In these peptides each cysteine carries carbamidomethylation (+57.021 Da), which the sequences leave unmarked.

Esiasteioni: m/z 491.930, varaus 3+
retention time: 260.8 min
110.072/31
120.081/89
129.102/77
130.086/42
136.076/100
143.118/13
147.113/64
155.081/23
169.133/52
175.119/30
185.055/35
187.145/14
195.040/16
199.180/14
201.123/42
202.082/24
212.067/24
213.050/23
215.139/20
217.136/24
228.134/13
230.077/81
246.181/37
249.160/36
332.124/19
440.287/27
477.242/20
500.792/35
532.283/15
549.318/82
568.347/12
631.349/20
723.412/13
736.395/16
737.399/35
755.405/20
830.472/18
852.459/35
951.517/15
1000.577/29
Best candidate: DNFPGLALRDEVK
Assignment confidence: 0.99
Lower-ranked matches: none close
Modifications: none
Molecular formula: C65H104N18O21
Theoretical neutral mass: 1472.7623 Da
Matched intensity: 48%
Cleavages seen: 6 of 12
Protein: Kelch-like protein 10 (KLHL10, Q6JEL2)
Species: Homo sapiens
Order not shown by the fragments: D1-N2, G5-L6, A7-E11
Labelled peaks:
120.08,F immonium
129.10,y1-H2O
130.09,y1-NH3
147.11,y1
155.08,int. PG
202.08,a2
212.07,b2-H2O
213.05,b2-NH3
230.08,b2
246.18,y2
500.79,y9++
549.32,y10++
830.47,y7
1000.58,y9

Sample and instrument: Sample source (organism): Homo sapiens. Conditions of this sample: material: ejaculated spermatozoa. Digest: trypsin. Ion dissociation was performed by HCD.